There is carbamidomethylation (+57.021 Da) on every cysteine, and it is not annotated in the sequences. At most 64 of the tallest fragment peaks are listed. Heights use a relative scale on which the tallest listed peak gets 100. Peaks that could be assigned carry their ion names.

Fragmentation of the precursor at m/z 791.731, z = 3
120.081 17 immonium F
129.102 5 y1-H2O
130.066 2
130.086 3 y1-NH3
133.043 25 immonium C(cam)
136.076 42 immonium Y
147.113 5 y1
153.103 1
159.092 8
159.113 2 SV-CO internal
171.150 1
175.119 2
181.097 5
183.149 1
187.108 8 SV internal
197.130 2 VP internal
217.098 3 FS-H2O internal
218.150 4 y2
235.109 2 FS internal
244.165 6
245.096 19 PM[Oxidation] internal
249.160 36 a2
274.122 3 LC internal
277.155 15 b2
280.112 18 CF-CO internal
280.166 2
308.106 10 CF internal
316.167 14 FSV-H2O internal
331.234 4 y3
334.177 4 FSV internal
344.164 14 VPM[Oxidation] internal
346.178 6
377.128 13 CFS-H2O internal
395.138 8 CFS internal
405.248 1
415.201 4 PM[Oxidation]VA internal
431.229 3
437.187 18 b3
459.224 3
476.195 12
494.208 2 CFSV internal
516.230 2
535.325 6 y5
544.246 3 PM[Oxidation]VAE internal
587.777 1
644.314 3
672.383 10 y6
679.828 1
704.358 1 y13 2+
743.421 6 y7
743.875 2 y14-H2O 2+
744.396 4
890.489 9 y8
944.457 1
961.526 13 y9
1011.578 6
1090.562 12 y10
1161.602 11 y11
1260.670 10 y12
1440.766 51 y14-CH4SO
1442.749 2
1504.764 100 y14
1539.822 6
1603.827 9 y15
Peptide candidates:
1) YLCFSVVPM[Oxidation]VAEAFAHGFLAK [0.99]
Modifications: oxidation on M9 | Theoretical neutral mass: 2372.1697 Da | Intensity explained: 87% | Bonds covered: 16 of 20 | Protein match: Cation/H+ exchanger transmembrane domain-containing protein (Tb11.03.0300, Q387G6) | Species: Trypanosoma brucei | Neutral mass: 2372.171 Da

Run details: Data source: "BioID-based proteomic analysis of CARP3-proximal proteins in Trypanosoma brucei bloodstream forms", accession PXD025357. Species: Trypanosoma brucei. Conditions of this sample: material: cells; time: bloodstream form. Peptides were produced with trypsin as the protease. Acquisition instrument: Q Exactive. Processing: isotope clusters collapsed and converted to charge 1; other peaks left as measured.